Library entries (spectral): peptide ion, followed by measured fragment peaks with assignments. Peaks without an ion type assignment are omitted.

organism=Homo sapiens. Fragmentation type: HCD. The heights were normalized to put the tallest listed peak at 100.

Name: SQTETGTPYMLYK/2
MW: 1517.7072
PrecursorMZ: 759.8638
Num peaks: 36
147.11 10 y1
188.10 3 a2
199.07 13 b2-NH3
216.10 100 b2
231.10 10 int. TE
299.14 9 b3-H2O
300.12 2 b3-NH3
310.18 28 y2
317.15 24 b3
332.14 4 int. TET
423.26 10 y3
428.18 16 b4-H2O
446.19 11 b4
529.22 11 b5-H2O
547.24 10 b5
554.30 8 y4
586.24 2 b6-H2O
643.31 26 y11-H2O++
687.30 14 b7-H2O
705.31 8 b7
707.35 2 y12-H2O++
750.86 79 p-H2O++
814.42 58 y6
915.47 15 y7
948.40 2 b9-NH3
954.48 2 y8-H2O
972.49 46 y8
1055.52 3 y9-H2O
1073.54 56 y9
1184.57 7 y10-H2O
1191.55 3 b11-H2O
1192.55 3 b11-H2O isotope
1202.58 41 y10
1209.54 4 b11
1285.63 10 y11-H2O
1303.63 84 y11
Conf.: confident, 99%